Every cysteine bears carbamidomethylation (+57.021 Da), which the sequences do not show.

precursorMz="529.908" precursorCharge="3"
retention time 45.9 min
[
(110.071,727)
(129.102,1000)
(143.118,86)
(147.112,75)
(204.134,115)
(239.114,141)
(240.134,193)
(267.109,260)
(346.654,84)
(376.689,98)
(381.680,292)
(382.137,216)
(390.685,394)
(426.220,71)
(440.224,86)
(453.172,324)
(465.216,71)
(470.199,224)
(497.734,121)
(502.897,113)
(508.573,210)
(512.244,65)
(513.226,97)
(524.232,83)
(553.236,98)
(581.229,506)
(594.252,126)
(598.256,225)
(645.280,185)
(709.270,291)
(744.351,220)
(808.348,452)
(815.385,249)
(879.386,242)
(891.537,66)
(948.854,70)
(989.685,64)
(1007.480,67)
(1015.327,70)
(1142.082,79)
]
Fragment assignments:
m/z 147.112: y1 +K
m/z 204.134: y2 +G
m/z 465.216: y4 +M[+15.9949]N
m/z 594.252: y5 +E
m/z 808.348: y7 +VD
m/z 879.386: y8 +A
m/z 1007.480: y9 +K
m/z 267.109: b2 +HE
m/z 382.137: b3 +D
m/z 453.172: b4 +A
m/z 581.229: b5 +Q
m/z 390.685: b7^2 +KA
m/z 440.224: b8^2 +V
m/z 497.734: b9^2 +D
m/z 129.102: y1-H2O
m/z 645.280: y6-CH4SO
m/z 744.351: y7-CH4SO
m/z 815.385: y8-CH4SO
m/z 346.654: b6-NH3^2
m/z 381.680: b7-H2O^2
m/z 239.114: a2
m/z 553.236: a5
m/z 508.573: p-CH4SO^3
m/z 524.232: p-NH3^3
m/z 110.071: Imm-H
Putative peptide: HEDAQKAVDEM[+15.9949]NGK
Estimated probability: 0.99
Cleavages seen: 11 of 13
Observed mass: 1586.702 Da

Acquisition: Source organism: Homo sapiens. Protease used: trypsin. Tandem mass spectra were obtained by HCD.